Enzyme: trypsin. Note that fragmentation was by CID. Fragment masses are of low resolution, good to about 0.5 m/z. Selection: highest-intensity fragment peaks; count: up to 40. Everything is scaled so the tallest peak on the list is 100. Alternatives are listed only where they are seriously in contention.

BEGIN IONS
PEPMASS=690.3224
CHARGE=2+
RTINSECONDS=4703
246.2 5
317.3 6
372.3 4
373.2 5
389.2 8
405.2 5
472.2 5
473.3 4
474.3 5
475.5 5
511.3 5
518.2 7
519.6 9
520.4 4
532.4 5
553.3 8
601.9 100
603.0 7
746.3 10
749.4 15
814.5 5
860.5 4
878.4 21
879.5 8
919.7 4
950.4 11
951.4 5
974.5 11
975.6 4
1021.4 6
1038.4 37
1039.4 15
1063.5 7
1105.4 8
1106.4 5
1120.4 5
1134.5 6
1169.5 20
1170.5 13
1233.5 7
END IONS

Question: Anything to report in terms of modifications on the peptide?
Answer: Yes, it carries carbamidomethylation on C4 and oxidation on M8.

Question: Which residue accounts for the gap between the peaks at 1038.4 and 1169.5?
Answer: Measured gap 131.1 versus residue mass 131.0: a match to methionine (M).

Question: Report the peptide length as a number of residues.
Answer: 12 residues in total.

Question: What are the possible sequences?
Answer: IPMC(+57.02)EDGM(+15.99)IAVK, 0.99

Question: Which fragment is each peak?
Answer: 1038.4 (y9) | 878.4 (y8) | 1169.5 (y10) | 1039.4 (y9 13C) | 749.4 (y7) | 1170.5 (y10 13C) | 950.4 (b8) | 746.3 (b6) | 519.6 (y9 2+) | 879.5 (y8 13C) | 1063.5 (b9) | 1233.5 (b11) | 1021.4 (y9-NH3) | 317.3 (y3) | 1134.5 (b10) | 951.4 (b8 13C) | 246.2 (y2) | 474.3 (a4) | 860.5 (y8-H2O)

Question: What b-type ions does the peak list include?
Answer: b6, b8, b9, b10 and b11.

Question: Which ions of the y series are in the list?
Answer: y2, y3, y7, y8, y9 and y10.

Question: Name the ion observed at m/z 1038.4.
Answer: It is y9 at m/z 1038.4: the last 9 residues (CEDGMIAVK), charge 1+.

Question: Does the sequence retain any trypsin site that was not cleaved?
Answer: Missed sites: 0.